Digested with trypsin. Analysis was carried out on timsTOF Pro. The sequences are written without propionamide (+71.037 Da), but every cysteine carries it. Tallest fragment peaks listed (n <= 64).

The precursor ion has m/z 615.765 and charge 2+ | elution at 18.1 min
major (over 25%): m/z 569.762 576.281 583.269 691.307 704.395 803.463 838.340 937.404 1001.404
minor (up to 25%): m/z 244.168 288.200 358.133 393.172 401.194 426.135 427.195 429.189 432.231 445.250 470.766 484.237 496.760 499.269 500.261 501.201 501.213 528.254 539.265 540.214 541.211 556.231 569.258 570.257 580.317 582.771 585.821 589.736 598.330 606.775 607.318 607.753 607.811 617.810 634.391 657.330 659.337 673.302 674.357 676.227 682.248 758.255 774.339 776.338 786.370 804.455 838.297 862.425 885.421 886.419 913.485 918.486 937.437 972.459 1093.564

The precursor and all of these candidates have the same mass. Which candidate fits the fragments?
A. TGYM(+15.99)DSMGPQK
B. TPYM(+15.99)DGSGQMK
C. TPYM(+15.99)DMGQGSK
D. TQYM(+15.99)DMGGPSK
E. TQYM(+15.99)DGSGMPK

E fits best. Matched fragment ions of the b and y series: 0 for A, 0 for B, 0 for C, 7 for D and 9 for E.

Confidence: high
Identified fragments: {"y9": 1001.404, "y9-CH4SO": 937.404, "y6": 576.281, "y8": 838.340, "y7": 691.307, "y8-CH4SO": 774.339, "y2": 244.168, "int YM(+15.99)D": 426.135, "y4": 432.231, "y10-H2O(2+)": 556.231, "b3": 393.172, "b8-H2O": 838.297, "y9(2+)": 501.201, "y7-H2O": 673.302, "b4": 540.214}